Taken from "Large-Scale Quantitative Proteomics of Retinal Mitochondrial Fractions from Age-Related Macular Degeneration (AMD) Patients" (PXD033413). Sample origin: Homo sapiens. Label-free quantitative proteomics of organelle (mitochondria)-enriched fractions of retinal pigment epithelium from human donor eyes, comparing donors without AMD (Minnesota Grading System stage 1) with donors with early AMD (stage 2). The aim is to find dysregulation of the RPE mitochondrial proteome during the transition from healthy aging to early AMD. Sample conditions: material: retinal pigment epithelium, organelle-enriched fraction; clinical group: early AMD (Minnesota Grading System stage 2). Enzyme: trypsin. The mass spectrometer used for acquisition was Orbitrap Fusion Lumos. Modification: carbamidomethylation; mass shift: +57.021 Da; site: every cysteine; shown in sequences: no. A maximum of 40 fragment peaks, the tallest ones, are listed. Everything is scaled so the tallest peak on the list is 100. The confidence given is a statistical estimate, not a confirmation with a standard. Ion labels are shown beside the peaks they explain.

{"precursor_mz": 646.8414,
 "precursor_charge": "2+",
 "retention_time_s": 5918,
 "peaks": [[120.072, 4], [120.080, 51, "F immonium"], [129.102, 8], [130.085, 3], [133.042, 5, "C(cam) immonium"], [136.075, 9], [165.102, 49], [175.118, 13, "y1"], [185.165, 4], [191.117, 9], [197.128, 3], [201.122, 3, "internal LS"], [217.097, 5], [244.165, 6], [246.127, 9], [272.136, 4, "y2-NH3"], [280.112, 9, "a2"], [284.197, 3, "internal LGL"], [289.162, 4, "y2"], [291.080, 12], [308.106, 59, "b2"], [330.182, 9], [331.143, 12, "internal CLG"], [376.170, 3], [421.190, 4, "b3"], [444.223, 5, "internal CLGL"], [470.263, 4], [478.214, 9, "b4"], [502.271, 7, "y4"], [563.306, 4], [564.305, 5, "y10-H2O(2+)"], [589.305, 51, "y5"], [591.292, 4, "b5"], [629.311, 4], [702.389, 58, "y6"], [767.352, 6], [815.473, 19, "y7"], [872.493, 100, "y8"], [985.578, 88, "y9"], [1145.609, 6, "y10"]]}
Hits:
  FCLGLLSNVNR (confident)
Molecular formula: C56H93N17O16S | Mass error: -1.9 ppm | Share of listed intensity explained: 77% | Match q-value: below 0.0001 | Neutral mass: 1291.668 Da | Order not shown by the fragments: N8-V9